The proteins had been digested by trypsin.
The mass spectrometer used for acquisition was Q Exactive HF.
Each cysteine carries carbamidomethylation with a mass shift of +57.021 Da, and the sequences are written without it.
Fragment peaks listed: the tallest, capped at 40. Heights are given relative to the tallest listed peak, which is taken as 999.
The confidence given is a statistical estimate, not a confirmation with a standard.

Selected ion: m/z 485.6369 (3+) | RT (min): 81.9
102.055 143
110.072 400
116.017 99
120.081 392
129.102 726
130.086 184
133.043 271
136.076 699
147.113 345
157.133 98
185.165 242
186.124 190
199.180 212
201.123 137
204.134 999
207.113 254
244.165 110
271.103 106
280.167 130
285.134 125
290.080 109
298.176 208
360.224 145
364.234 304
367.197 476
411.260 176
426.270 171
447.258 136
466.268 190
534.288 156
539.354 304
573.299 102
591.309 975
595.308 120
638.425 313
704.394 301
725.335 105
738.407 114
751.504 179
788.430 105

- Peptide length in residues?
  15 residues long.

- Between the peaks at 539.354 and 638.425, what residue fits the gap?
  The gap equals 99.071 and corresponds to valine (V), which has a residue mass of 99.068.

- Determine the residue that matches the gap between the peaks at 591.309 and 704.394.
  The gap equals 113.085 and corresponds to leucine or isoleucine (L/I), which has a residue mass of 113.084.

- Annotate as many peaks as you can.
  y_1-H2O: 129.102
y_1-NH3: 130.086
y_1: 147.113
a_2: 185.165
y_2-H2O: 186.124
int TV: 201.123
y_2: 204.134
int PTV-H2O: 280.167
int PTV: 298.176
y_4: 360.224
int PTVL: 411.260
int KPTV: 426.270
y_5: 447.258
y_6: 534.288
b_5: 539.354
y_7-H2O: 573.299
y_7: 591.309
b_6: 638.425
y_8: 704.394
b_7: 751.504

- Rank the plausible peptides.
  VIKPTVLIGSSGVGK
Certainty: 99%
Other possibilities: none
Probable second peptide in the scan: LIHFSTCEVYGK, charge 3, m/z 485.24; its peaks: b_3 364.234, y_3 367.197, y_4 466.268, y_5 595.308